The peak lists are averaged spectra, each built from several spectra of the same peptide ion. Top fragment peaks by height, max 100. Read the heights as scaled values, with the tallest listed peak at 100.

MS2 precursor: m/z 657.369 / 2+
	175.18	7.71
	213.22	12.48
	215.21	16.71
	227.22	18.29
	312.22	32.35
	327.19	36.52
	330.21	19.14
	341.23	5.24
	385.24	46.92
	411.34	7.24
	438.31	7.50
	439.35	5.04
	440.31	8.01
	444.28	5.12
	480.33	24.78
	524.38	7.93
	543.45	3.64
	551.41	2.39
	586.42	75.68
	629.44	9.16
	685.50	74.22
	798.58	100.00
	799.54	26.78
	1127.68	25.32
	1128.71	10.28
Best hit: SVDTLIVIPNDK
Probability: 90%
Elemental formula: C58H100N14O20; Monoisotopic mass: 1312.7238 Da; Share of listed intensity explained: 63%; Order taken from the database: S1-V2, D3-L5, I8-K12
Fragment ions:
  385.24 b4-H2O
  586.42 y5
  629.44 b6
  685.50 y6
  798.58 y7
  799.54 y7 isotope
  1127.68 y10
  1128.71 y10 isotope

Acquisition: The analysed material came from Zea mays. Fragmentation mode: HCD. Fragment m/z values are accurate only to about 0.5.